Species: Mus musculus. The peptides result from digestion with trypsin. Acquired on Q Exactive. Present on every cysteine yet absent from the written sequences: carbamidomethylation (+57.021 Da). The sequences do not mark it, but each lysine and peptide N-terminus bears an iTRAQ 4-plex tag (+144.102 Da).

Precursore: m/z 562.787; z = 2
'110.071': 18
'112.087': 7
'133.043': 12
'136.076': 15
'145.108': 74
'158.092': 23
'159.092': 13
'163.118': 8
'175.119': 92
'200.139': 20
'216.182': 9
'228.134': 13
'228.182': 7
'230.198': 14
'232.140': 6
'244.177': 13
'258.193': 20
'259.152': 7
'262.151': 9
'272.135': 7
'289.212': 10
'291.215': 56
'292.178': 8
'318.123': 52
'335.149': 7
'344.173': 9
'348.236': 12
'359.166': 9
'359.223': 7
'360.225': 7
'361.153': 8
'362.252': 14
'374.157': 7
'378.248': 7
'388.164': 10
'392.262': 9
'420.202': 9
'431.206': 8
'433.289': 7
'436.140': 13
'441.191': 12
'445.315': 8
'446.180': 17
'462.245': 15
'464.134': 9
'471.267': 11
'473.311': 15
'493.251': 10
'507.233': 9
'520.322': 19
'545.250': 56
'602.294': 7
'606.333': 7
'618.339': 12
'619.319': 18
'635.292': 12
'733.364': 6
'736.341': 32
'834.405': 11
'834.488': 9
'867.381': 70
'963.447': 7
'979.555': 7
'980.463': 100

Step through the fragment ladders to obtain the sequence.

Precursor m/z 562.787 at 2+ works out to 1123.559 Da neutral mass.

With water plus a proton (19.018) as the starting point, the y ladder from the C-terminus reads:
y1 175.119: +156.101 = R
y2 262.151: +87.032 = S
y4 507.233: +245.082 = a mass that would fit M + N
y5 635.292: +128.059 = Q
y6 736.341: +101.049 = T
y7 867.381: +131.040 = M
Spacing between the final y ion and MH+: 257.19 = L/I with the terminal +144.10

Reading from the N-terminal end, the b series starts at a proton (1.007):
b1 258.193: +257.186 = L/I with the terminal +144.10
b(n) 618.339: +360.146 = a gap of unknown composition

Result: LMTQ{245.082}SR, incomplete where a mass is shown. Leu and Ile weigh the same, so both are written L.

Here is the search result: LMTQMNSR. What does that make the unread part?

MN weighs 245.083, for the gap of 245.082.
Peptide mass: 1123.560 Da (calculated).

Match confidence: 0.99
Ions assigned: 112.087 is immonium R-NH3; 145.108 is intact tag; 158.092 is y1-NH3; 175.119 is y1; 230.198 is a1; 258.193 is b1; 262.151 is y2; 359.166 is y3-NH3; 361.153 is int. MTQ; 507.233 is y4; 618.339 is b4; 635.292 is y5; 736.341 is y6; 867.381 is y7